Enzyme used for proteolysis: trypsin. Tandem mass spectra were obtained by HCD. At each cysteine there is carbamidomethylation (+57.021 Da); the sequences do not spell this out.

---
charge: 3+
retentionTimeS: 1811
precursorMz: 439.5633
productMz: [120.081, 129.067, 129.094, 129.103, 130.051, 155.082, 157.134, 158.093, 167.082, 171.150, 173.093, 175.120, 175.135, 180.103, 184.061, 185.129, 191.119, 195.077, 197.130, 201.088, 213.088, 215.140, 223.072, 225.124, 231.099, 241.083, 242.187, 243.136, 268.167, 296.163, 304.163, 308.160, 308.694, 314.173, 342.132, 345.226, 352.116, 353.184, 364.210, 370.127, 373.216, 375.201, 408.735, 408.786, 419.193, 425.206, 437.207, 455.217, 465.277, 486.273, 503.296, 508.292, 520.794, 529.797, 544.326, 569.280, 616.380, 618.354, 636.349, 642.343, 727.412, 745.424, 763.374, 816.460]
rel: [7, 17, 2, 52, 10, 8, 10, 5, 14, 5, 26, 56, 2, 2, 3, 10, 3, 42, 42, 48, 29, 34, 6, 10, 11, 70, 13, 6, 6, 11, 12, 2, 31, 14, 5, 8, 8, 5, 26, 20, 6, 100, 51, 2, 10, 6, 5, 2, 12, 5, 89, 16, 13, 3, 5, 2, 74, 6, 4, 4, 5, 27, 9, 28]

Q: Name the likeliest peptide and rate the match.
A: EEEIAELKAER
Confidence: 0.99

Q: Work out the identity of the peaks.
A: int(IA-CO) at 157.134 | y1-NH3 at 158.093 | int(AE-CO) at 173.093 | y1 at 175.120 | int(IA) at 185.129 | int(AE) at 201.088 | int(EI-CO) at 215.140 | int(EI-H2O) at 225.124 | a2 at 231.099 | b2-H2O at 241.083 | int(LK) at 242.187 | int(EI) at 243.136 | int(EIA-H2O) at 296.163 | y2 at 304.163 | y5²⁺ at 308.694 | int(EIA) at 314.173 | y6-H2O²⁺ at 364.210 | b3-H2O at 370.127 | y6²⁺ at 373.216 | y3 at 375.201 | y7²⁺ at 408.735 | y8²⁺ at 465.277 | y4-NH3 at 486.273 | y4 at 503.296 | y9-H2O²⁺ at 520.794 | y9²⁺ at 529.797 | y5 at 616.380 | y6-H2O at 727.412 | y6 at 745.424 | y7 at 816.460

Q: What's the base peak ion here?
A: The peak at m/z 375.201 belongs to y3, i.e. the last 3 residues (AER), charge 1+.

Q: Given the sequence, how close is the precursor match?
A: Since the calculated m/z is 439.5613, the error works out to +4.6 ppm.

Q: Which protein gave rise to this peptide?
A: Liprin-alpha-3 (PPFIA3, O75145), residues 100 to 110 (not unique: other genes encoding it, 1).

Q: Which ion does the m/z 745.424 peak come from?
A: You are looking at y6 at m/z 745.424, which corresponds to the last 6 residues (ELKAER), charge 1+.